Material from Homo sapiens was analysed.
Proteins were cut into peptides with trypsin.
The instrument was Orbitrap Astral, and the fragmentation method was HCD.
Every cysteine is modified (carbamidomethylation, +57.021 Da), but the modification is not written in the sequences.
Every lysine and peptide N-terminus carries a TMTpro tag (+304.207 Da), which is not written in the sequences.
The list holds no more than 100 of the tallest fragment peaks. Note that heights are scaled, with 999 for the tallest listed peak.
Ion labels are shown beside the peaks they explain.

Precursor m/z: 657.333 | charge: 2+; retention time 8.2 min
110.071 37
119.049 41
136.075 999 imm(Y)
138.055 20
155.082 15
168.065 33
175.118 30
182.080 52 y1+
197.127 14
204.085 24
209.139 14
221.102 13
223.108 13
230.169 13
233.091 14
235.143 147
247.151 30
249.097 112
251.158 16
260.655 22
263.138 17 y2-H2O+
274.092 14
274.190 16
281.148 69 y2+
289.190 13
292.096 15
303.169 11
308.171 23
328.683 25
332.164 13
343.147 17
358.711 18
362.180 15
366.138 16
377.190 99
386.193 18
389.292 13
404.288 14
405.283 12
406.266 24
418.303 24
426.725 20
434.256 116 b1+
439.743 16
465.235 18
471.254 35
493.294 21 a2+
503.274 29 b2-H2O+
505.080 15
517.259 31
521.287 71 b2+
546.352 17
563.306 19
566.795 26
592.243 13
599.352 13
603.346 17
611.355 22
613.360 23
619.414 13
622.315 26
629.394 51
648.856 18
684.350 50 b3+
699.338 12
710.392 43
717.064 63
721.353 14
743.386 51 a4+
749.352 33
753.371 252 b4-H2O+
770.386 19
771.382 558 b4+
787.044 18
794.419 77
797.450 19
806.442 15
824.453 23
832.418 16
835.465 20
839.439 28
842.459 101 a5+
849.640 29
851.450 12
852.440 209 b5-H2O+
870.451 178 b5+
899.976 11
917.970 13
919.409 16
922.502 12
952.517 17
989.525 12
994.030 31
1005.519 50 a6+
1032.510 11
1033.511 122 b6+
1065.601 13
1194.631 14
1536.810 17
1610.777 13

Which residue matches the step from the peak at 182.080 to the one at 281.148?
The residue mass of valine (V) is 99.068, which matches the gap of 99.068.

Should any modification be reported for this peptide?
No, nothing to report.

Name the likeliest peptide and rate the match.
ESYSVYVY
Probability correct: 99%

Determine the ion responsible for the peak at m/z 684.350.
Identity of m/z 684.350: b3+ - the first 3 residues (ESY), charge 1+.

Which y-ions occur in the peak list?
y1 and y2.

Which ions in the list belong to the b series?
b1, b2, b3, b4, b5 and b6.